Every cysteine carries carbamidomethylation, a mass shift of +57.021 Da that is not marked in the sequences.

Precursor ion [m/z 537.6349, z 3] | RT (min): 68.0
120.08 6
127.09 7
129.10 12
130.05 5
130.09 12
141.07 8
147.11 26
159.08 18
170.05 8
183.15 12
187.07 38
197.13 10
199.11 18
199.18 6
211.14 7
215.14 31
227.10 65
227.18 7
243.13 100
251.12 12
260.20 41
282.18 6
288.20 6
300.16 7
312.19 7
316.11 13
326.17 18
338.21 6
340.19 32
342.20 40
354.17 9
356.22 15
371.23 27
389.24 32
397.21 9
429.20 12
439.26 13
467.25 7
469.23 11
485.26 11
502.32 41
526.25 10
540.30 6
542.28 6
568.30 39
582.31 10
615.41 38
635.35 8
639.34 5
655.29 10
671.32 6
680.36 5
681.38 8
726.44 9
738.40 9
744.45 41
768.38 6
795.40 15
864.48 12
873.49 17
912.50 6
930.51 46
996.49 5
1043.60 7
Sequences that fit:
1. IEVPEIGEELIEIK (firm)
Explained intensity: 84%; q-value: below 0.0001; Protein's organism: Photorhabdus laumondii
What each peak is:
| m/z | ion |
|---|---|
| 243.13 | b2 |
| 227.10 | internal PE |
| 930.51 | y8 |
| 260.20 | y2 |
| 744.45 | y6 |
| 502.32 | y4 |
| 342.20 | b3 |
| 568.30 | b5 |
| 187.07 | internal GE |
| 615.41 | y5 |
| 340.19 | internal PEI |
| 389.24 | y3 |
| 215.14 | a2 |
| 371.23 | y3-H2O |
| 147.11 | y1 |
| 159.08 | internal GE-CO |
| 326.17 | internal EVP |
| 199.11 | internal PE-CO |
| 873.49 | y7 |
| 356.22 | internal ELI |
| 316.11 | internal GEE |
| 439.26 | b4 |
| 129.10 | y1-H2O |
| 130.09 | y1-NH3 |
| 429.20 | internal EIGE |
| 485.26 | internal EELI |
| 197.13 | internal VP |
| 526.25 | internal PEIGE |
| 655.29 | internal PEIGEE |
| 726.44 | y6-H2O |
| 397.21 | internal PEIG |
| 738.40 | b7 |
| 635.35 | y11(2+) |
| 681.38 | b6 |
| 1043.60 | y9 |
| 227.18 | internal LI |
| 300.16 | internal EIG |
| 338.21 | internal ELI-H2O |
| 912.50 | y8-H2O |
| 540.30 | a5 |
| 199.18 | internal LI-CO |
| 996.49 | b9 |

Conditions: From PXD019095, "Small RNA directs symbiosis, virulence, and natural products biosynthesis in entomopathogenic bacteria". Sample organism: Photorhabdus laumondii. Digestion of the proteins employed trypsin. The instrument in this experiment was Q Exactive.